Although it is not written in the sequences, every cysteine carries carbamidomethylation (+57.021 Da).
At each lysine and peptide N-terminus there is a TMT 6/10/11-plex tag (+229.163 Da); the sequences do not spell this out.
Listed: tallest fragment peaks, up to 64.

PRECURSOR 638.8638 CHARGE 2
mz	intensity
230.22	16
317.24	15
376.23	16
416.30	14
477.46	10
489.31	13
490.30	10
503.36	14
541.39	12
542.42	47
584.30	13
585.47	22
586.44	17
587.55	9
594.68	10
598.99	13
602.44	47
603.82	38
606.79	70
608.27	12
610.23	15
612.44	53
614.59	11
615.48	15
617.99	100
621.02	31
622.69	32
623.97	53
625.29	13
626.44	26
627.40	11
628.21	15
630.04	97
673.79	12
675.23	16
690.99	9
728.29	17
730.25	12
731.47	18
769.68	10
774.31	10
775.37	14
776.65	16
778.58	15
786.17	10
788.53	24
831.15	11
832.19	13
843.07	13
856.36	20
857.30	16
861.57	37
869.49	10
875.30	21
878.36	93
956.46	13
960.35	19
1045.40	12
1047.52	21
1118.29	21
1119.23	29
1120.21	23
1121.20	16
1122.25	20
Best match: SVSVWSVAGR
Probability: 99%
Chemical formula: C54[13C]4H94N15[15N]O16; Precursor error: -0.6 ppm; Intensity explained: 20%; Cleavages seen: 5 of 9; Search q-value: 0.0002; Source protein: Queuine tRNA-ribosyltransferase accessory subunit 2 (QTRT2, Q9H974); Residues: 112-121; Organism: Homo sapiens
Annotated peaks: y(5) at 489.31 | y(6) at 675.23 | y(7) at 774.31 | y(8) at 861.57 | b(1) at 317.24 | b(2) at 416.30 | b(3) at 503.36 | b(4) at 602.44 | b(5) at 788.53 | b(4)-H2O at 584.30 | precursor-H2O^2+ at 630.04

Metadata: The origin of the sample is Homo sapiens. The sample: run type: fraction series; material: hiPSC-derived pancreatic endocrine cells and adult pancreatic islets (mixed in TMT pool); extract: basic pH reversed-phase peptide fraction. The protease used was trypsin. Acquired on Orbitrap Fusion with CID. Fragments were measured at unit resolution, so match them within 0.5 m/z.